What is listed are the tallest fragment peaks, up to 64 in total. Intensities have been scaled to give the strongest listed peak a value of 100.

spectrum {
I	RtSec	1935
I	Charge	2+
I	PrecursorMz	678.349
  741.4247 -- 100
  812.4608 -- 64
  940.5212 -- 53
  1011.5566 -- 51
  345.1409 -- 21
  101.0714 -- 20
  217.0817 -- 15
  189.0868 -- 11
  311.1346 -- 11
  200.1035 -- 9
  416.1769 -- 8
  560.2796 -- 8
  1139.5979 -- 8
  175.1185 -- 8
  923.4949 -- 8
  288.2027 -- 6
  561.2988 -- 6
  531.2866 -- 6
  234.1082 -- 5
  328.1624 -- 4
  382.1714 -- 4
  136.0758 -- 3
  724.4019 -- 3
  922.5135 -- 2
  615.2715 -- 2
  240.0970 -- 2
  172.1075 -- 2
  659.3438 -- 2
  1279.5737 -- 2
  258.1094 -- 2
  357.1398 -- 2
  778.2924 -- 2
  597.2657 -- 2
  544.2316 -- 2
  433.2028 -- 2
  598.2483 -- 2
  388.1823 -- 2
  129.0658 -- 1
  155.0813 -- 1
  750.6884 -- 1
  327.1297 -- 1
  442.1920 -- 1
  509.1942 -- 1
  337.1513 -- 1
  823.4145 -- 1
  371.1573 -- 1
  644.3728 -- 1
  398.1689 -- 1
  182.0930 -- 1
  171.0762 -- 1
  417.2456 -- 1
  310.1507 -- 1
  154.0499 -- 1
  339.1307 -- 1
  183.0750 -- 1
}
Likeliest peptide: SEQAQAPINEIR - 99%
Modifications: none
Calculated monoisotopic mass: 1354.6841 Da
Explained intensity: 85%
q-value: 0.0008
From protein: DNA/RNA-binding protein Alba-like domain-containing protein (GSPATT00032375001, A0BUC6)
Protein's organism: Paramecium tetraurelia
Measured neutral mass: 1354.683 Da
Annotation:
101.0714: imm Q
172.1075: QA-CO internal
175.1185: y1
189.0868: a2
200.1035: QA internal
217.0817: b2
240.0970: EQ-H2O internal
258.1094: EQ internal
288.2027: y2
327.1297: b3-H2O
328.1624: QAQ internal
345.1409: b3
388.1823: a4
398.1689: b4-H2O
416.1769: b4
417.2456: y3
531.2866: y4
544.2316: b5
597.2657: b6-H2O
598.2483: b6-NH3
615.2715: b6
644.3728: y5
724.4019: y6-NH3
741.4247: y6
812.4608: y7
922.5135: y8-H2O
923.4949: y8-NH3
940.5212: y8
1011.5566: y9

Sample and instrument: Sampled organism(s): Paramecium tetraurelia. Protease used: trypsin. Measurements were performed with timsTOF Pro 2 as the instrument.